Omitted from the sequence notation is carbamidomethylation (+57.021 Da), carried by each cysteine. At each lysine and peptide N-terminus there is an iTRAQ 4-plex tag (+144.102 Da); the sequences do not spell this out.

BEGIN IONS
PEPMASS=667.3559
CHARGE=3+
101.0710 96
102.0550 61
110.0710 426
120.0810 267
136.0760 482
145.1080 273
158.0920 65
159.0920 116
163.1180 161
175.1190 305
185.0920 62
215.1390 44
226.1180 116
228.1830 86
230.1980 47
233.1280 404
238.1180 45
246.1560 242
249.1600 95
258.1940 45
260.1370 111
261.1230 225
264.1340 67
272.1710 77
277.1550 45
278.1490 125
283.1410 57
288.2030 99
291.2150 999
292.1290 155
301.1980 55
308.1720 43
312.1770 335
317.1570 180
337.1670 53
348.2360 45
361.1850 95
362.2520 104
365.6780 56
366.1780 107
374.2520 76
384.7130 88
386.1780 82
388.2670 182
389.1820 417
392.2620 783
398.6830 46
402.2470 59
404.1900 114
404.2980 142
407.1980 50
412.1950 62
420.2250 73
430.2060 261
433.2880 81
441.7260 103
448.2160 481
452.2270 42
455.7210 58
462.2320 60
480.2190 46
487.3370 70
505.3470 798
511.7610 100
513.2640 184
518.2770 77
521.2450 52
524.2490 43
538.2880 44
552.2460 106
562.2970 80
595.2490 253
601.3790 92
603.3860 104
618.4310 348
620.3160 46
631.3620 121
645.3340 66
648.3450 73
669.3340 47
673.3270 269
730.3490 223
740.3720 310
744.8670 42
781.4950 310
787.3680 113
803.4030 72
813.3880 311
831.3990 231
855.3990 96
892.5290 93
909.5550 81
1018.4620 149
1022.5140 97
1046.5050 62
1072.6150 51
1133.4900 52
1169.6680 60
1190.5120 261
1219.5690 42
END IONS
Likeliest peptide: DTSPQGTPYQYILTK (confidence 99%)
PTMs: only the fixed ones
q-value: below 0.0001
From protein: Membrane-spanning 4-domains, subfamily A, member 14 (Ms4a14, A0A087WSD2)
Residues: 472-486
Taxon: Mus musculus
Observed mass: 1999.046 Da
Explained peaks:
| m/z | ion |
|---|---|
| 291.2150 | y1 |
| 392.2620 | y2 |
| 505.3470 | y3 |
| 618.4310 | y4 |
| 781.4950 | y5 |
| 909.5550 | y6 |
| 1072.6150 | y7 |
| 1169.6680 | y8 |
| 260.1370 | b1 |
| 361.1850 | b2 |
| 448.2160 | b3 |
| 673.3270 | b5 |
| 730.3490 | b6 |
| 831.3990 | b7 |
| 1219.5690 | b10 |
| 374.2520 | y2-H2O |
| 487.3370 | y3-H2O |
| 892.5290 | y6-NH3 |
| 430.2060 | b3-H2O |
| 813.3880 | b7-H2O |
| 420.2250 | a3 |
| 645.3340 | a5 |
| 803.4030 | a7 |
| 185.0920 | int(SP) |
| 215.1390 | int(LT) |
| 226.1180 | int(PQ) |
| 233.1280 | int(PY-CO) |
| 249.1600 | int(YI-CO) |
| 261.1230 | int(PY) |
| 264.1340 | int(YQ-CO) |
| 277.1550 | int(YI) |
| 283.1410 | int(PQG) |
| 292.1290 | int(YQ) |
| 389.1820 | int(PYQ) |
| 552.2460 | int(PYQY) |
| 101.0710 | imm. Q |
| 136.0760 | imm. Y |
| 145.1080 | whole tag |

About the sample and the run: Source organism: Mus musculus. The sample: material: sperm; itraq mix: Cmtm4 knockout and wild type. Peptides were produced with trypsin as the protease. Acquisition was done on Q Exactive.